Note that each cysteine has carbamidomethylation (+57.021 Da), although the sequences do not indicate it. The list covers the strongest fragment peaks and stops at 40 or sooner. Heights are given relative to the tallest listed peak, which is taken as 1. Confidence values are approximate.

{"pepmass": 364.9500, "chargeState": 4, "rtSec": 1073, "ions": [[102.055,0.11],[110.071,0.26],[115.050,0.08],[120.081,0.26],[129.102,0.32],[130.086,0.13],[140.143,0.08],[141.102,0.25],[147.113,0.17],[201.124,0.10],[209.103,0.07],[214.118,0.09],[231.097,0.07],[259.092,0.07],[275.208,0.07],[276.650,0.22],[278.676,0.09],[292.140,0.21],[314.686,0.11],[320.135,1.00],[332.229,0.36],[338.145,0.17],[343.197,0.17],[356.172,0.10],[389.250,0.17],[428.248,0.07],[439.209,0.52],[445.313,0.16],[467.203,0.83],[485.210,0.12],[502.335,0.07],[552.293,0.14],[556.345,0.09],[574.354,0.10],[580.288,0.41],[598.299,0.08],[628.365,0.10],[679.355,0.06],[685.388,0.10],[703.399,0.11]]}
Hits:
  EAHFLVEELK(gg)K | near certain, 99%
Modified residues: a diglycine remnant of ubiquitin on K10
Molecular formula: C66H105N17O20
Error: -0.9 ppm
Bond coverage: 6 of 10
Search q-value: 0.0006
Species: Mus musculus
Measured neutral mass: 1455.771 Da
Annotation: {"a1": 102.055, "imm H": 110.071, "imm F": 120.081, "y1-H2O": 129.102, "y1-NH3": 130.086, "y1": 147.113, "internal AH": 209.103, "internal EE-CO": 231.097, "internal EE": 259.092, "b3-H2O": 320.135, "b3": 338.145, "internal AHF": 356.172, "y2": 389.250, "b4-H2O": 467.203, "b4": 485.210, "y3": 502.335, "b5-H2O": 580.288, "b5": 598.299, "b6-H2O": 679.355}

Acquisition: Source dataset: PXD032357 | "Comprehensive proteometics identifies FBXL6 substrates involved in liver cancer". Taxonomy: Mus musculus. Experimental condition: material: liver tissue; health: normal tissue. The sample was digested using trypsin. The spectra come from Orbitrap Fusion, and fragmentation was by HCD.